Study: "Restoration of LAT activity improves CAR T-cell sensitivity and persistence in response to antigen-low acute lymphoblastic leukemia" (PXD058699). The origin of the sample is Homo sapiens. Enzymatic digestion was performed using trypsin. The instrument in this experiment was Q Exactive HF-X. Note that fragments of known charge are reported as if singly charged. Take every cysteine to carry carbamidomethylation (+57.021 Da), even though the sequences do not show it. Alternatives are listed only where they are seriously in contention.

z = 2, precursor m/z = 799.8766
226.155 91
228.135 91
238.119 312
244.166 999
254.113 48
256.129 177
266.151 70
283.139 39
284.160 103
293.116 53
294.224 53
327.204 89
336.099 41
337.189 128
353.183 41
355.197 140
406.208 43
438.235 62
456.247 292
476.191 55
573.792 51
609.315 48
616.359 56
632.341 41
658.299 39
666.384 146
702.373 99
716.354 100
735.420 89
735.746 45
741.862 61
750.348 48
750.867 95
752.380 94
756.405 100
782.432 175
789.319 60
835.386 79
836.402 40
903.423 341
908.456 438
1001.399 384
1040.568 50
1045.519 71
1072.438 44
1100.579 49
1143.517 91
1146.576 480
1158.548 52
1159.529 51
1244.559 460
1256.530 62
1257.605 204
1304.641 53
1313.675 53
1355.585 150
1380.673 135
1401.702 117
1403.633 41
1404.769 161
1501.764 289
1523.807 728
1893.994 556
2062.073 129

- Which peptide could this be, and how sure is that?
  VPSAPGQES[Phospho]PIPDPK
Est. probability: 0.99
Alternatives: none found

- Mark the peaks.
  m/z 244.166: y2
m/z 1146.576: y11-H3PO4
m/z 1244.559: y11
m/z 238.119: int(PSA-H2O)
m/z 456.247: y4
m/z 1257.605: b13-H3PO4
m/z 256.129: int(PSA)
m/z 1355.585: b13
m/z 666.384: y6
m/z 355.197: b4
m/z 337.189: b4-H2O
m/z 1401.702: y14-H3PO4
m/z 284.160: b3
m/z 226.155: y2-H2O
m/z 1143.517: b11
m/z 327.204: a4
m/z 835.386: b9-H3PO4
m/z 1045.519: b11-H3PO4
m/z 266.151: b3-H2O
m/z 438.235: y4-H2O
m/z 1304.641: y13-H3PO4
m/z 573.792: y11-H3PO4++
m/z 609.315: y12-H3PO4++
m/z 750.348: y14++
m/z 353.183: int(PSAP)
m/z 283.139: int(PGQ)
m/z 658.299: y12++

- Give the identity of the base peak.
  The peak at m/z 244.166 is y2: the last 2 residues (PK), charge 1+.

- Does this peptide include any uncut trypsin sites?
  No, none.